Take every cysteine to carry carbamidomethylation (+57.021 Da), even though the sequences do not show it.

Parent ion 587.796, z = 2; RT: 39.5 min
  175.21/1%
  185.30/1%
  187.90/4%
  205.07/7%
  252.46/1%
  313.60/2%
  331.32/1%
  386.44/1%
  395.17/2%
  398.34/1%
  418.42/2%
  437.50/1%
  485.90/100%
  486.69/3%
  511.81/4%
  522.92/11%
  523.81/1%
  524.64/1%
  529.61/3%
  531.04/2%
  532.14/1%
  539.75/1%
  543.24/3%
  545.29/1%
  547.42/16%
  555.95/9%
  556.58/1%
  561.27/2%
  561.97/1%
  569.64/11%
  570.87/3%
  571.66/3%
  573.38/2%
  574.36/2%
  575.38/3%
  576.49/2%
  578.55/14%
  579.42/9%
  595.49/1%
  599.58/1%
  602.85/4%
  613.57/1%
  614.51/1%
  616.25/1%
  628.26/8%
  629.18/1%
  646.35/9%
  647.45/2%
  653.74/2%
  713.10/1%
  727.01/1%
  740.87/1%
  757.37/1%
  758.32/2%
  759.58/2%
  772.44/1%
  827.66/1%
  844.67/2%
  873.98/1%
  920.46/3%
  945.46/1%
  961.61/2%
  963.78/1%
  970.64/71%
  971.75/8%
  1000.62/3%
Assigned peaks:
- y5, 547.42
- y6, 646.35
- y7, 759.58
- y9, 970.64
- y9^2, 485.90
- b2, 205.07
- b6, 628.26
- b8, 844.67
- b10, 1000.62
- precursor-H2O^2, 578.55
- b6 isotope, 629.18
- y6 isotope, 647.45
- y9 isotope, 971.75
Suggested sequence: GM[Oxidation]PNLVESGVR
Certainty: very high, 99%
Monoisotopic mass: 1173.5812 Da
Matched intensity: 65%
Cleavages seen: 6 of 10
Observed mass: 1173.577 Da

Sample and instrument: The biological material was derived from Oncorhynchus mykiss. Experimental condition: material: egg; extract: 1% SDS lysate, in-gel trypsin digest. The digest was prepared with trypsin. The instrument in this experiment was LTQ Orbitrap Elite; ions were fragmented by CID. Fragments were measured at unit resolution, so match them within 0.5 m/z.